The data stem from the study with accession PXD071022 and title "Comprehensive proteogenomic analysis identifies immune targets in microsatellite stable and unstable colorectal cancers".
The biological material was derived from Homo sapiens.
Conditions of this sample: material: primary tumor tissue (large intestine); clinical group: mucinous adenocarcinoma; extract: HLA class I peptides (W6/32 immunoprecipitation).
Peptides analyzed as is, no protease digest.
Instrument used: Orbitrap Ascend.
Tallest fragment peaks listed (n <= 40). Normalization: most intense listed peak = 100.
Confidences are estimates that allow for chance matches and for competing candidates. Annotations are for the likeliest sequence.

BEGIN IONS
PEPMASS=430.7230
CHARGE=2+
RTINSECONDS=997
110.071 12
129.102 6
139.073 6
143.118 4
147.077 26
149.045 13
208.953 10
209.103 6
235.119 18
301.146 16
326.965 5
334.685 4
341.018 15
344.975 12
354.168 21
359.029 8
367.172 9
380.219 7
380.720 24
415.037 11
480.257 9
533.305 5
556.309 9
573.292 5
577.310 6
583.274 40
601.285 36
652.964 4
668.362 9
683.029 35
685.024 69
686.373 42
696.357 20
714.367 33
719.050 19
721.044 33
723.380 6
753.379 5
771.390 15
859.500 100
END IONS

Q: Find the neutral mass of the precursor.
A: 859.431 Da = 2 × (m/z − 1.00728).

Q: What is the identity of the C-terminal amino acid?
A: A, alanine.

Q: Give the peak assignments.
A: {"147.077": "y2", "723.380": "y8", "235.119": "b2", "601.285": "b6", "301.146": "b6 2+", "714.367": "b7", "771.390": "b8", "354.168": "b3-H2O", "583.274": "b6-H2O", "696.357": "b7-H2O", "753.379": "b8-H2O", "573.292": "a6", "686.373": "a7", "367.172": "int(HATG)", "577.310": "int(PHATGL)", "110.071": "H immonium"}

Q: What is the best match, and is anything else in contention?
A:
- HPHATGLGA [confident]

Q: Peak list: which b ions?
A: b2, b6, b7 and b8.

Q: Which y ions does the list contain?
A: y2 and y8.

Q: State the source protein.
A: Glutathione hydrolase 6 (GGT6, Q6P531), residues 140 to 148.

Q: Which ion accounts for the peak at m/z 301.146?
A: It is b6 2+ at m/z 301.146: the first 6 residues (HPHATG), charge 2+.